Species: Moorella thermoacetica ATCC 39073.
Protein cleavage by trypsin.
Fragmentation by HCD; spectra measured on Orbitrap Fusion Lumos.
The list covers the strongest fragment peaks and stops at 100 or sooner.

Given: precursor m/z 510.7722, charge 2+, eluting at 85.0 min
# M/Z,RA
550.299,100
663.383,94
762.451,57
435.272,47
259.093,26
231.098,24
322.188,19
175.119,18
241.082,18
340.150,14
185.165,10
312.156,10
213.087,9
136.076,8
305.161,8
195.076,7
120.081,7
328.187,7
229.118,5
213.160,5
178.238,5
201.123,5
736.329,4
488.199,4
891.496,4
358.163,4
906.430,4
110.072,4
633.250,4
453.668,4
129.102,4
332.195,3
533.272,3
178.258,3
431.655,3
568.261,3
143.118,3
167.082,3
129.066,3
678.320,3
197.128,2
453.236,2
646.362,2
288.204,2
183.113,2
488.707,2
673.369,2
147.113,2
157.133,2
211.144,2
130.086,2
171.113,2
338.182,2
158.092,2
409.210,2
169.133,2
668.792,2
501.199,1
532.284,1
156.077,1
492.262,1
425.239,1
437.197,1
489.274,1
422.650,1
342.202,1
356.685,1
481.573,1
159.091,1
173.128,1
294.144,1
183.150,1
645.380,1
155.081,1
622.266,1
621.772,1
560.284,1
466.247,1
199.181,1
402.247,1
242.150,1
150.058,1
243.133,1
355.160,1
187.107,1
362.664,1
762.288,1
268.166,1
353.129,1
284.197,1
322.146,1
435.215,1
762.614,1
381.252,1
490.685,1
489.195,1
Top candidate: EEVLDIFR
Estimated confidence: very strong
Chemical formula: C46H73N11O15; Calculated mass: 1019.5288 Da; Precursor mass error: +1.1 ppm; Explained intensity: 76%; Bond coverage: 7 of 7; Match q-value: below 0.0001; Residues whose order the peaks leave open: none
Fragment matches:
- immonium F, 120.081
- y1-NH3, 158.092
- y1, 175.119
- VL-CO internal, 185.165
- EV-CO internal, 201.123
- VL internal, 213.160
- EV internal, 229.118
- a2, 231.098
- b2-H2O, 241.082
- b2, 259.093
- y2-NH3, 305.161
- y2, 322.188
- VLD internal, 328.187
- y5 2+, 332.195
- b3-H2O, 340.150
- EVL internal, 342.202
- b3, 358.163
- y3, 435.272
- b4-H2O, 453.236
- LDIF internal, 489.274
- y4-H2O, 532.284
- y4-NH3, 533.272
- y4, 550.299
- b5-H2O, 568.261
- y5-NH3, 646.362
- y5, 663.383
- y6, 762.451
- y7, 891.496